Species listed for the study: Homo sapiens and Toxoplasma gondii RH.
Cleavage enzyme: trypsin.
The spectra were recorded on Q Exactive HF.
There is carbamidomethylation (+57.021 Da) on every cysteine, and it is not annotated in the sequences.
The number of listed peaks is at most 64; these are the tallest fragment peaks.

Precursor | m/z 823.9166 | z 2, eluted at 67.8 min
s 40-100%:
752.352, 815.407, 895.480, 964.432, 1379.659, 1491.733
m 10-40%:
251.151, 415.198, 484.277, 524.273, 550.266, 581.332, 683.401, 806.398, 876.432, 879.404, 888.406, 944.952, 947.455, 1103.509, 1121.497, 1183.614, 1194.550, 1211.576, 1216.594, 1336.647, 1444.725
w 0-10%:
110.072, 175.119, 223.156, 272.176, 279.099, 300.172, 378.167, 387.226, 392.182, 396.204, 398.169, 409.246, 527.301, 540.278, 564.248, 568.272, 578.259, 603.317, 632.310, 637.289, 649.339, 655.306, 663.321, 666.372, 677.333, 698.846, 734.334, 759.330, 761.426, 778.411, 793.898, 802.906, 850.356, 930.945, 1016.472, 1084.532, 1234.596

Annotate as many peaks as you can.
110.072 -> imm(H) | 175.119 -> y1+ | 223.156 -> a2+ | 251.151 -> b2+ | 396.204 -> b3-H2O+ | 527.301 -> b4+ | 663.321 -> b12++ | 666.372 -> b5-NH3+ | 683.401 -> b5+ | 698.846 -> y12++ | 752.352 -> y7+ | 815.407 -> p-NH3++ | 850.356 -> y8-NH3+ | 895.480 -> b7+ | 964.432 -> y9+ | 1103.509 -> y10-NH3+ | 1216.594 -> y11-NH3+ | 1379.659 -> y12-NH3+

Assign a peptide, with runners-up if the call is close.
HLYIRPDCGVGGFR [0.99]

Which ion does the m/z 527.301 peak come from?
Peak m/z 527.301 -> b4+: the first 4 residues (HLYI), charge 1+.

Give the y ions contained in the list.
y1, y7, y9 and y12.